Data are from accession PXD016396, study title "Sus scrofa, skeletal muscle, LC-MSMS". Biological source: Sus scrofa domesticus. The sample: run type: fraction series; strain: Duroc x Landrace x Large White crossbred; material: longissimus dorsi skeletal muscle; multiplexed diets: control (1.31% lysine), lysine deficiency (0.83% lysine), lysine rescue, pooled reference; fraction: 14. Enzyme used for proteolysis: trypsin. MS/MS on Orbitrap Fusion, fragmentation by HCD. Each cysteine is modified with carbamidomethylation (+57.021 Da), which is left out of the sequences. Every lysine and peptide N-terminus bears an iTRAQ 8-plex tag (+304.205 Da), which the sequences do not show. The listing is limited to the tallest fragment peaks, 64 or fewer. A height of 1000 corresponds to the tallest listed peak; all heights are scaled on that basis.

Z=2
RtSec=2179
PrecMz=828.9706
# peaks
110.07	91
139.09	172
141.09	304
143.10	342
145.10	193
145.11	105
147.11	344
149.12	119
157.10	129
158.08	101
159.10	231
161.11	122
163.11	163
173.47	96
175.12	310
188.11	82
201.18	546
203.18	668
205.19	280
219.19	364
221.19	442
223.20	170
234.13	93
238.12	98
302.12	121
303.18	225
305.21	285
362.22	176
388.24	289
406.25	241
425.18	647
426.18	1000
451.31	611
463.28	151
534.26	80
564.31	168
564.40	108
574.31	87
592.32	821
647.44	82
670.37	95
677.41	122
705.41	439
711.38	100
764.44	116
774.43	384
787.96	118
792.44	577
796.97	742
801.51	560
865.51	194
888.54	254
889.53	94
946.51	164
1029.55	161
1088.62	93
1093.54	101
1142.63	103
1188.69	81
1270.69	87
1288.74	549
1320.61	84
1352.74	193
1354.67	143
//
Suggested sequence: TGEISPGM(+15.99)IK
Assignment confidence: 90%
Other candidates: TGEISP(+15.99)GMIK (prob. 10%)
Modified residues: oxidation on M8
Formula: C58[13C]14H125N17[15N]2O22S
Theoretical neutral mass: 1655.9378 Da
Matched intensity: 38%
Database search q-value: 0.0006
Labelled peaks (top candidate):
- y1, 451.31
- y2, 564.40
- y5, 865.51
- b1, 406.25
- b2, 463.28
- b3, 592.32
- b4, 705.41
- b5, 792.44
- b7, 946.51
- b8, 1093.54
- y3-CH4SO, 647.44
- y5-CH4SO, 801.51
- y6-CH4SO, 888.54
- b3-H2O, 574.31
- b5-H2O, 774.43
- b8-CH4SO, 1029.55
- b9-CH4SO, 1142.63
- a4, 677.41
- a5, 764.44
- precursor-CH4SO²⁺, 796.97
- int(PGM(+15.99)), 302.12